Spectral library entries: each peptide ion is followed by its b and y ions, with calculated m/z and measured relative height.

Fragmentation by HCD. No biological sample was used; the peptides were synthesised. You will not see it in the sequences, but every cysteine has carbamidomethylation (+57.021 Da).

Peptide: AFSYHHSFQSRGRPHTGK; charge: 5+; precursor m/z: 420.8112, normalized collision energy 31
[
147.113 / 0.19 (y1)
204.134 / 0.07 (y2)
219.113 / 0.06 (b2)
305.182 / 0.04 (y3)
442.241 / 0.02 (y4)
453.241 / 0.23 (y12+++)
469.218 / 0.04 (b12+++)
498.278 / 0.03 (y9++)
498.927 / 1.00 (y13+++)
544.614 / 0.53 (y14+++)
562.308 / 0.08 (y10++)
598.968 / 0.06 (y15+++)
627.979 / 0.15 (y16+++)
635.842 / 0.17 (y11++)
679.358 / 0.55 (y12++)
747.887 / 0.44 (y13++)
816.417 / 0.03 (y14++)
]

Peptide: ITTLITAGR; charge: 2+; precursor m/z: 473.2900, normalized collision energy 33
[
175.119 / 0.04 (y1)
215.139 / 0.31 (b2)
232.140 / 0.04 (y2)
259.158 / 0.02 (y5++)
303.178 / 0.10 (y3)
316.187 / 0.07 (b3)
404.225 / 0.65 (y4)
429.271 / 0.05 (b4)
517.309 / 0.91 (y5)
630.393 / 0.43 (y6)
731.441 / 1.00 (y7)
832.489 / 0.40 (y8)
]

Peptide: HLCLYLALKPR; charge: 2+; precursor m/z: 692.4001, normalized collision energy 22
[
175.119 / 0.07 (y1)
251.150 / 0.89 (b2)
272.172 / 0.20 (y2)
400.267 / 0.17 (y3)
411.181 / 0.08 (b3)
513.351 / 0.09 (y4)
524.265 / 0.12 (b4)
567.329 / 0.13 (y9++)
584.388 / 0.17 (y5)
623.871 / 0.33 (y10++)
687.328 / 0.27 (b5)
697.472 / 0.14 (y6)
800.412 / 0.11 (b6)
860.535 / 0.23 (y7)
871.449 / 0.09 (b7)
973.619 / 0.20 (y8)
984.534 / 0.17 (b8)
1112.629 / 0.12 (b9)
1133.650 / 1.00 (y9)
1246.734 / 0.20 (y10)
]

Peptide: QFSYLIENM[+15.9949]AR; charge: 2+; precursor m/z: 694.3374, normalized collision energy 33
[
175.119 / 0.35 (y1)
246.156 / 0.10 (y2)
276.134 / 0.38 (b2)
363.166 / 0.27 (b3)
393.191 / 0.06 (y3)
507.234 / 0.32 (y4)
526.230 / 0.04 (b4)
636.277 / 0.87 (y5)
639.314 / 0.04 (b5)
749.361 / 1.00 (y6)
862.445 / 0.55 (y7)
1025.508 / 0.24 (y8)
1112.541 / 0.53 (y9)
1259.609 / 0.03 (y10)
]

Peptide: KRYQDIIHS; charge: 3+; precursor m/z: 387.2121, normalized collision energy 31
[
106.050 / 0.17 (y1)
224.637 / 0.17 (b3++)
243.109 / 1.00 (y2)
346.180 / 0.50 (b5++)
356.193 / 0.24 (y3)
402.722 / 0.18 (b6++)
448.267 / 0.11 (b3)
459.264 / 0.07 (b7++)
516.267 / 0.10 (y8++)
576.325 / 0.13 (b4)
584.304 / 0.10 (y5)
691.352 / 0.57 (b5)
804.436 / 0.37 (b6)
917.520 / 0.07 (b7)
]

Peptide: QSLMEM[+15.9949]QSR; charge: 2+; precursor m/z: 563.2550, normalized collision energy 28
[
175.119 / 0.11 (y1)
216.098 / 0.19 (b2)
262.151 / 0.20 (y2)
329.182 / 0.15 (b3)
333.647 / 0.02 (y5++)
390.210 / 0.22 (y3)
399.168 / 0.28 (y6++)
455.710 / 0.15 (y7++)
499.226 / 0.04 (y8++)
537.245 / 0.47 (y4)
666.288 / 1.00 (y5)
797.328 / 0.66 (y6)
910.412 / 0.40 (y7)
997.444 / 0.18 (y8)
]

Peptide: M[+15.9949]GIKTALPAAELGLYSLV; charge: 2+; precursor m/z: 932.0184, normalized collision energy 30
[
205.064 / 0.02 (b2)
231.170 / 0.10 (y2)
318.148 / 0.10 (b3)
318.202 / 0.03 (y3)
446.243 / 0.01 (b4)
450.255 / 0.15 (b9++)
481.266 / 0.04 (y4)
485.773 / 0.37 (b10++)
547.291 / 0.02 (b5)
550.294 / 1.00 (b11++)
594.350 / 0.01 (y5)
606.836 / 0.28 (b12++)
618.328 / 0.07 (b6)
635.347 / 0.77 (b13++)
691.889 / 0.06 (b14++)
731.412 / 0.45 (b7)
764.455 / 0.02 (y7)
816.937 / 0.01 (b16++)
899.502 / 0.09 (b9)
970.539 / 0.12 (b10)
1035.572 / 0.02 (y10)
1099.582 / 0.18 (b11)
1132.625 / 0.03 (y11)
1212.666 / 0.07 (b12)
1269.687 / 0.09 (b13)
1382.771 / 0.05 (b14)
]